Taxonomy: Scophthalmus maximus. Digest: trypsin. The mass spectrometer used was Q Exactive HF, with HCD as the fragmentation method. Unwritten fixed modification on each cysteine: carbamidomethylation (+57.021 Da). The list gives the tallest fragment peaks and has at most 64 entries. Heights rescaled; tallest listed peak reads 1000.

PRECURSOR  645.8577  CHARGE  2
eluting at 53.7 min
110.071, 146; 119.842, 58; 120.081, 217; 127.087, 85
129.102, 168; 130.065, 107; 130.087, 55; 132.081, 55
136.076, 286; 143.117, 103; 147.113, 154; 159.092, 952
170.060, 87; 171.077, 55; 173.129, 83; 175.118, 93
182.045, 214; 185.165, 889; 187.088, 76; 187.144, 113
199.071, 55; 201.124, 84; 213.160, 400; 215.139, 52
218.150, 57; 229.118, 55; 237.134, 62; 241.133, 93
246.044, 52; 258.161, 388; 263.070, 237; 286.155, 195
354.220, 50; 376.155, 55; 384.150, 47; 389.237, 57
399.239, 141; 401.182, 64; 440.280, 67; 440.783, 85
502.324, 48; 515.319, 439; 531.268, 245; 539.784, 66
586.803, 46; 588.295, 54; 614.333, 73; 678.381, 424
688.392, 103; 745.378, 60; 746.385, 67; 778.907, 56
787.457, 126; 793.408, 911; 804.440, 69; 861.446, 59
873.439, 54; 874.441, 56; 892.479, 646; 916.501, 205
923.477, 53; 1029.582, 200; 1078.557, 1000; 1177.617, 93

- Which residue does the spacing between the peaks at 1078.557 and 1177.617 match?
  The step is 99.060; valine (V) has residue mass 99.068 and matches it.

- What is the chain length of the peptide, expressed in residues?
  A total of 11 residues.

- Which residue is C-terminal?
  The residue is lysine (K).

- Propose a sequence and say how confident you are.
  IVWVDYPSLAK
Assignment confidence: 99%
Close rivals: none close

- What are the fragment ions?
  {"1078.56": "y(9)", "159.09": "imm W", "793.41": "y(7)", "185.17": "a(2)", "892.48": "y(8)", "515.32": "y(5)", "678.38": "y(6)", "213.16": "b(2)", "258.16": "y(5)++", "136.08": "imm Y", "531.27": "y(9)-NH3++", "286.16": "VW internal", "129.10": "y(1)-H2O", "147.11": "y(1)", "399.24": "b(3)", "1177.62": "y(10)", "201.12": "y(2)-NH3", "539.78": "y(9)++", "401.18": "WVD internal", "218.15": "y(2)", "130.09": "y(1)-NH3"}
Probable second peptide in the scan: DM[Oxidation]LEVADILEK, charge 2, m/z 646.33; its peaks: b(2) 263.07, b(3) 376.16, y(3) 389.24, y(4) 502.32, y(6) 688.39, y(7) 787.46, y(8) 916.50, y(9) 1029.58